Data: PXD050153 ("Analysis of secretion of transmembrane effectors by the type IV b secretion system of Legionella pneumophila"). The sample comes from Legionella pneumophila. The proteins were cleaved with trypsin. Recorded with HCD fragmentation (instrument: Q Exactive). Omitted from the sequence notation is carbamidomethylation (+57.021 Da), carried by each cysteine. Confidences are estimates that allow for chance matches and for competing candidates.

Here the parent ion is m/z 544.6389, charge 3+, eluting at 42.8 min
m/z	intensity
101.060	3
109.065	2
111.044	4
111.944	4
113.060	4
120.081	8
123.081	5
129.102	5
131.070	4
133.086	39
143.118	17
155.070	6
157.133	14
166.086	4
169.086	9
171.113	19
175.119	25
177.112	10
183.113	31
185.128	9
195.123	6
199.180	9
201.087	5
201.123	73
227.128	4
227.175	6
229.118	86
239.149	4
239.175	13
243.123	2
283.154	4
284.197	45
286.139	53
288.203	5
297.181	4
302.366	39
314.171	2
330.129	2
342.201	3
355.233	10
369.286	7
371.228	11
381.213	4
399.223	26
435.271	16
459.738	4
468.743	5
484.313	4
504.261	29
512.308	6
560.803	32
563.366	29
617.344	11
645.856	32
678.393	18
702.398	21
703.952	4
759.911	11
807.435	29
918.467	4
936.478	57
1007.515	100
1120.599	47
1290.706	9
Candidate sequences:
- IDLGLLAEEDKFIR 0.99
Chemical formula: C74H122N18O23
Precursor error: +1.1 ppm
Cleavages seen: 13 of 13
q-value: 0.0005
From protein: Type 4 adapter protein IcmW (icmW, Q5ZS31)
Location: 59-72
Organism: Legionella pneumophila
Precursor neutral mass: 1630.895 Da
Order not fixed by the main ion series: none
Assignments:
120.08 imm(F)
143.12 int LG-CO
157.13 int LA-CO
171.11 int LG
175.12 y1
185.13 int LA
199.18 int LL-CO
201.09 int AE
201.12 a2
227.18 int LL
229.12 b2
284.20 int LGL
286.14 int DLG
288.20 y2
314.17 int LAE
330.13 int AEE
342.20 b3
355.23 int GLLA
371.23 a4
381.21 b4-H2O
399.22 b4
435.27 y3
459.74 y7-H2O++
468.74 y7++
484.31 a5
504.26 y8++
512.31 b5
560.80 y9++
563.37 y4
617.34 y10++
645.86 y11++
678.39 y5
702.40 y12++
759.91 y13++
807.44 y6
918.47 y7-H2O
936.48 y7
1007.52 y8
1120.60 y9
1290.71 y11